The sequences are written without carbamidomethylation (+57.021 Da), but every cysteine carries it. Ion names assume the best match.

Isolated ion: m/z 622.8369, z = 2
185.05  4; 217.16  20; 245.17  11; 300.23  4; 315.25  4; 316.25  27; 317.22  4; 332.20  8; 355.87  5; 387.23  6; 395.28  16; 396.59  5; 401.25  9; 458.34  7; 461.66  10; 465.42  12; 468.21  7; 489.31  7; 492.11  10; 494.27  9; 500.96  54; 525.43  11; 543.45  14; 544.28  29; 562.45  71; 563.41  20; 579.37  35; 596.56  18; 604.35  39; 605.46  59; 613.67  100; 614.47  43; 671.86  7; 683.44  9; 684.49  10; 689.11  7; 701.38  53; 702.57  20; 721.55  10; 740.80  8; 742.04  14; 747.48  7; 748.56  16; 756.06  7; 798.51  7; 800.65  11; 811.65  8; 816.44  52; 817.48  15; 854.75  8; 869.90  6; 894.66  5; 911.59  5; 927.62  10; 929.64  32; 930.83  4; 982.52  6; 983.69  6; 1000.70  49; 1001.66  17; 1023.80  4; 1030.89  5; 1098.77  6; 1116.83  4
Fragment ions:
332.20	y3 +KGK
543.45	y5 +PN
701.38	y7 +GT
816.44	y8 +D
929.64	y9 +L
465.42	y9^2+
1000.70	y10 +A
500.96	y10^2+
245.17	b2 +MI
316.25	b3 +A
544.28	b5 +LD
1098.77	b11
315.25	y3-NH3
525.43	y5-H2O
683.44	y7-H2O
798.51	y8-H2O
911.59	y9-H2O
982.52	y10-H2O
983.69	y10-NH3
492.11	y10-H2O^2+
1023.80	b10-H2O
217.16	a2
401.25	a4
684.49	b7-H2O or y7-NH3
613.67	prec-H2O^2+
817.48	y8 isotope
930.83	y9 isotope
1001.66	y10 isotope
Suggested sequence: MIALDGTPNKGK (high, 99%)
Mass error: -0.2 ppm
Bonds covered: 7 of 11
Cleavage: one end was not made by the enzyme

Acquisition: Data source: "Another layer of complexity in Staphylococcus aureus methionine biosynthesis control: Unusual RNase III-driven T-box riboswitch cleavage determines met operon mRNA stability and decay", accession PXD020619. Derived from Staphylococcus aureus subsp. aureus str. Newman. Conditions of this sample: strain: Newman; material: cells; medium: chemically defined medium without methionine; treatment: methionine addition after methionine deprivation; dose: 10 mM methionine. Proteins were cut into peptides with trypsin. Fragment m/z values are accurate only to about 0.5.